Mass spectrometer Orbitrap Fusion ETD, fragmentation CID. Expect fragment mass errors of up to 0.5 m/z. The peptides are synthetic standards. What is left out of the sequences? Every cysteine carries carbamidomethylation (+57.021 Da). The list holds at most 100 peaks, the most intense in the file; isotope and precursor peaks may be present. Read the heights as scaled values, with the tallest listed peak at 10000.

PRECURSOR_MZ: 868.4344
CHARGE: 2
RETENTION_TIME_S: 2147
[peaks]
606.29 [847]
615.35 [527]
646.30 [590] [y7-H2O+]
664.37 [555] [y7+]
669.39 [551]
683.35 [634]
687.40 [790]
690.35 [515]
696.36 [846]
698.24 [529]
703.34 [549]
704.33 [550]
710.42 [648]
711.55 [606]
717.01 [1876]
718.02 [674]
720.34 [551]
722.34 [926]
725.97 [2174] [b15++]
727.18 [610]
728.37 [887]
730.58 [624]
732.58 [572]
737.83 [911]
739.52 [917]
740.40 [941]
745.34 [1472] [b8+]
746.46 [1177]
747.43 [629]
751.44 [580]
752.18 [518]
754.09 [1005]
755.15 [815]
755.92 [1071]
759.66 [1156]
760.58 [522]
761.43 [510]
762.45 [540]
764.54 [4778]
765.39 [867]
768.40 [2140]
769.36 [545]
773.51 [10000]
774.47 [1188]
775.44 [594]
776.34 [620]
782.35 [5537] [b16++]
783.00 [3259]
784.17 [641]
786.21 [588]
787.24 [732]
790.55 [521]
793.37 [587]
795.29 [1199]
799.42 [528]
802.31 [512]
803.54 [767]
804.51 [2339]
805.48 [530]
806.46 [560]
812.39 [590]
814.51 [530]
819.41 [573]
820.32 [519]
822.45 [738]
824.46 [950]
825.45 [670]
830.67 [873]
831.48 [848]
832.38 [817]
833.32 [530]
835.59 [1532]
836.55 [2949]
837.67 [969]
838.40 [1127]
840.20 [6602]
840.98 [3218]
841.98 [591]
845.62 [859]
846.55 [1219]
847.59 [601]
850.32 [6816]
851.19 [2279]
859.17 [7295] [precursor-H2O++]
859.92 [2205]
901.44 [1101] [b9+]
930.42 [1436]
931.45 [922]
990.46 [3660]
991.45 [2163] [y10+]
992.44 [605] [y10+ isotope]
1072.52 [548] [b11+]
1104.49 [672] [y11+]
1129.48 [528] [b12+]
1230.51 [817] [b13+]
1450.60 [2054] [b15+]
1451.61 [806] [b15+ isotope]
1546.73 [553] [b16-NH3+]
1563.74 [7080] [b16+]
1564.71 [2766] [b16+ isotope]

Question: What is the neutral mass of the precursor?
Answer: The expression (m/z − 1.00728) × 2 evaluates to 1734.854 Da.

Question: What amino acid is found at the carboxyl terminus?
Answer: Glycine (G).

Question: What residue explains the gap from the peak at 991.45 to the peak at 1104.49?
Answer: With a residue mass of 113.08, leucine or isoleucine (L/I) matches the gap of 113.04.

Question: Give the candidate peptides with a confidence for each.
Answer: ASTSDGILRGNGTGYLPG
Estimated probability: 0.99
Competing matches: none

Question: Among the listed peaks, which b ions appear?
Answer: b8, b9, b11, b12, b13, b15 and b16.

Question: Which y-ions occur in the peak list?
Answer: y7, y10 and y11.

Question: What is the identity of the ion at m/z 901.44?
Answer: The peak at m/z 901.44 is assigned to b9+, which represents the first 9 residues (ASTSDGILR), charge 1+.